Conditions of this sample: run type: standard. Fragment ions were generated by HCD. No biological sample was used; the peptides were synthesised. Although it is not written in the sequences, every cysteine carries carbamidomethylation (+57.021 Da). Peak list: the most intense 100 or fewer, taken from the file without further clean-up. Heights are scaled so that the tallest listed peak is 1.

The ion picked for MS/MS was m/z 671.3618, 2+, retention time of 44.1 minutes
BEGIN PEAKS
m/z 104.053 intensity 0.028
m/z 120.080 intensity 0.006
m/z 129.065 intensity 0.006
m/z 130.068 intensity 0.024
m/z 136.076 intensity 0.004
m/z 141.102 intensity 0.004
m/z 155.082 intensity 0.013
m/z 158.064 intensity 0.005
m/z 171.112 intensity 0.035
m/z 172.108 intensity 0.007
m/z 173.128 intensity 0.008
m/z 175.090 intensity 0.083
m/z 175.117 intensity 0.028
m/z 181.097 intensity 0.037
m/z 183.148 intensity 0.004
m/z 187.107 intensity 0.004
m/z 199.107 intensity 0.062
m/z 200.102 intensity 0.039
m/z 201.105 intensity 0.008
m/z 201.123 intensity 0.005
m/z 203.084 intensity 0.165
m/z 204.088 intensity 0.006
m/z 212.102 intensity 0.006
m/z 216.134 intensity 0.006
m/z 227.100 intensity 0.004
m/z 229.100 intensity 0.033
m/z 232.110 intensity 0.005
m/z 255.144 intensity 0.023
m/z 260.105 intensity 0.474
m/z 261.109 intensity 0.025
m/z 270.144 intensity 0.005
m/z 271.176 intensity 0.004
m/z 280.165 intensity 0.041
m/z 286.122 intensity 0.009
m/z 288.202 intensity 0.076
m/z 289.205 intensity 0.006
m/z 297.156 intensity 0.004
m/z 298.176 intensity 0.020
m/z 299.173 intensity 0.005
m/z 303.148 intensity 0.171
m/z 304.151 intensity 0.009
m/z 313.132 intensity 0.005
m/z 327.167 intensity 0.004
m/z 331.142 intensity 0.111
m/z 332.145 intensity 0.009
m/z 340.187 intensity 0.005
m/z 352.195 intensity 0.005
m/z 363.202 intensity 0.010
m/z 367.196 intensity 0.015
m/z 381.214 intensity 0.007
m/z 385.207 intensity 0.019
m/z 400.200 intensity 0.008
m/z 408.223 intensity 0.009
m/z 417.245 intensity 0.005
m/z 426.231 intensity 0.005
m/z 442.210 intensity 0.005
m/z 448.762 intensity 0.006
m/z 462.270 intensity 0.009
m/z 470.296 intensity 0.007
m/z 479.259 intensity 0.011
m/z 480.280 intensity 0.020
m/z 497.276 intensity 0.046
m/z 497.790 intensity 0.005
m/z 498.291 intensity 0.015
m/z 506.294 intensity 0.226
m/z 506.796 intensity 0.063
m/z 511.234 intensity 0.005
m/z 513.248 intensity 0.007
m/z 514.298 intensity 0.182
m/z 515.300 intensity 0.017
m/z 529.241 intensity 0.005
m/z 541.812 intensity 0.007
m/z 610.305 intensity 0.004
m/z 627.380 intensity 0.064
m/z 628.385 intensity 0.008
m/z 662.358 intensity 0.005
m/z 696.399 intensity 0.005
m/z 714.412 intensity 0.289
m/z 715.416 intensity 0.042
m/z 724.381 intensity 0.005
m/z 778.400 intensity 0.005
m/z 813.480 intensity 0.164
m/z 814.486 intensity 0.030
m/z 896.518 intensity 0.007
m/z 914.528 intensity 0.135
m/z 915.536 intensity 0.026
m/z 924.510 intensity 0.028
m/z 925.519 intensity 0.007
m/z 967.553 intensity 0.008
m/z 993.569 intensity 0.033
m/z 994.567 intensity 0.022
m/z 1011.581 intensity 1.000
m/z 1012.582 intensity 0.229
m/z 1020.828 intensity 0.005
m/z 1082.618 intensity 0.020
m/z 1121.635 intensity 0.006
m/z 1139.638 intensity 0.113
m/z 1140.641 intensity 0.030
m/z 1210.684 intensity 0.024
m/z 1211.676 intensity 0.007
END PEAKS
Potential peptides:
1. MAGAPTVSLPELR: 0.99
Modified residues: none | Share of listed intensity explained: 93% | Precursor neutral mass: 1340.709 Da | Residues whose order the peaks leave open: none
Peaks accounted for: 1011.581: y9 | 260.105: b3 | 714.412: y6 | 1012.582: y9 13C | 506.294: y9 2+ | 514.298: y4 | 303.148: a4 | 203.084: b2 | 813.480: y7 | 914.528: y8 | 1139.638: y11 | 331.142: b4 | 175.090: a2 | 288.202: y2 | 627.380: y5 | 506.796: y9 2+ 13C | 199.107: internal PT | 497.276: y4-NH3 | 715.416: y6 13C | 280.165: internal PTV-H2O | 200.102: internal AGA | 181.097: internal PT-H2O | 171.112: internal PT-CO | 993.569: y9-H2O | 814.486: y7 13C | 1140.641: y11 13C | 175.117: y1 | 104.053: imm M | 915.536: y8 13C | 261.109: b3 13C | 1210.684: y12 | 994.567: y9-H2O 13C | 298.176: internal PTV | 1082.618: y10 | 385.207: internal PTVS | 515.300: y4 13C | 498.291: internal PTVSL | 332.145: b4 13C | 304.151: a4 13C | 628.385: y5 13C | 201.105: internal AGA 13C | 173.128: internal TV-CO | 896.518: y8-H2O | 541.812: y10 2+ | 204.088: b2 13C | 129.065: internal AG | 1121.635: y11-H2O | 448.762: y8-H2O 2+ | 289.205: y2 13C | 201.123: internal TV | 270.144: internal APT | 662.358: precursor-H2O 2+ | 511.234: b6-H2O | 529.241: b6 | 340.187: internal LPE | 313.132: b4-H2O | 417.245: y3 | 232.110: a3 | 696.399: y6-H2O | 271.176: y2-NH3 | 297.156: internal AGAP | 327.167: internal GAPT | 187.107: internal VS | 227.100: internal PE | 610.305: b7-H2O